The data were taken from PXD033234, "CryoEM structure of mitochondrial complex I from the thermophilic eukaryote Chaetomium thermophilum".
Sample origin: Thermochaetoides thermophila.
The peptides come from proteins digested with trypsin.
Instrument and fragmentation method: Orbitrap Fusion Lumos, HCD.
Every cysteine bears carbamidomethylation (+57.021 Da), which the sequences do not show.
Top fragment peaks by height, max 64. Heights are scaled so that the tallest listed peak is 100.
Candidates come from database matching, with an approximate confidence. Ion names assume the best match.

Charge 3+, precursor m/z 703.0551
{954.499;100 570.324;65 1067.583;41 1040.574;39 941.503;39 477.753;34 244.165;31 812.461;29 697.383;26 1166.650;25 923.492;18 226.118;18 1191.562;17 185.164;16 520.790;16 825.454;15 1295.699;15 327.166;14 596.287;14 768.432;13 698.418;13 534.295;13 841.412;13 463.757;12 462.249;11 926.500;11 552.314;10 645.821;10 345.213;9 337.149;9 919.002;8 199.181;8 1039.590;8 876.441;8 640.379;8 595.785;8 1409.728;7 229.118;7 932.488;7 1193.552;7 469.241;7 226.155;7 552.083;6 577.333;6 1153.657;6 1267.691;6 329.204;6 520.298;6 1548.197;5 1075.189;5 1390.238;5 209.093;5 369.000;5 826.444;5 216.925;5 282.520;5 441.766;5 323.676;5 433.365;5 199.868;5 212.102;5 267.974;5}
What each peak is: 244.165 y2 +PK, 345.213 y3 +T, 570.324 y5 +PQ, 698.418 y6 +K, 812.461 y7 +N, 941.503 y8 +E, 1040.574 y9 +V, 520.790 y9(2+), 1153.657 y10 +I, 577.333 y10(2+), 640.379 b5, 768.432 b6 +Q, 825.454 b7 +G, 954.499 b8 +E, 477.753 b8(2+), 1067.583 b9 +I, 534.295 b9(2+), 1166.650 b10 +V, 1295.699 b11 +E, 1409.728 b12 +N, 226.155 y2-18, 552.314 y5-18, 923.492 y8-18, 462.249 y8-18(2+), 469.241 b8-17(2+), 199.181 a2, 926.500 a8, 1039.590 a9, 1267.691 a11, 697.383 precursor-17(3+), 226.118 int. PQ, 229.118 int. VE, 327.166 int. PQT
Possible peptides:
1) ILREQQGEIVENKPQTPK [confident, 99%]
Modifications: none
Formula: C91H155N27O30
Theoretical neutral mass: 2106.1433 Da
Intensity explained: 76%
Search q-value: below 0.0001
Protein: Transmembrane protein (CTHT_0012080, G0S123)
Position in protein: 131-148
Residues the ladder does not order: I1-Q5, P14-Q15, P17-K18